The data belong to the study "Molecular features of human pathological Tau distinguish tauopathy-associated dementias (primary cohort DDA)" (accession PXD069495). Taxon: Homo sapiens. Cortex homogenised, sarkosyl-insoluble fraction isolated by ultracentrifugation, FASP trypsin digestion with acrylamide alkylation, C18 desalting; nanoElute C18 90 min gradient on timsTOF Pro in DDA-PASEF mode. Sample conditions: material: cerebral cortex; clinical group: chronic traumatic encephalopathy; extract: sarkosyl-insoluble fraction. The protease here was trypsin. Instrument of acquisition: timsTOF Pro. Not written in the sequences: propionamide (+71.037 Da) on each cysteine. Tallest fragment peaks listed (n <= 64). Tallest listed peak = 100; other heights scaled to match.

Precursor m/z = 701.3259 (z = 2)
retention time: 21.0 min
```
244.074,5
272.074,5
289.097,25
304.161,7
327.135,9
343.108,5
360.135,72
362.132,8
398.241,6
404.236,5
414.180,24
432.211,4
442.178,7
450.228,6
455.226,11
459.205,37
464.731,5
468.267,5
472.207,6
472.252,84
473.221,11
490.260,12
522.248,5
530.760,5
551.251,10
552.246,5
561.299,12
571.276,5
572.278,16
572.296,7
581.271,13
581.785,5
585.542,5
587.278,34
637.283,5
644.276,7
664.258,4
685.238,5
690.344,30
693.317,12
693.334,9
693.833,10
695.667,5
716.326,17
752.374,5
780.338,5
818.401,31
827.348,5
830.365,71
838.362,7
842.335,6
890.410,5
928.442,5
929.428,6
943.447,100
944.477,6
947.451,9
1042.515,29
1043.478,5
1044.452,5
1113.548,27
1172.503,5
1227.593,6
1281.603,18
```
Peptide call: CNAVINEDPNNK (confident)
Modified residues: only the fixed ones
Chemical formula: C56H92N18O22S
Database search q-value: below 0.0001
From protein: Kinesin-like protein KIF1A (KIF1A, Q12756)
Protein's organism: Homo sapiens
Observed mass: 1400.637 Da
Order not shown by the fragments: P9-K12
Peak identities:
  943.447 y8
  472.252 y4
  360.135 b3
  830.365 y7
  459.205 b4
  587.278 y5
  1042.515 y9
  1113.548 y10
  289.097 b2
  716.326 y6
  572.278 b5
  455.226 y4-NH3
  442.178 b4-NH3
  1227.593 y11
  398.241 internal-NAVI
  472.207 internal-INED
  343.108 b3-NH3
  272.074 b2-NH3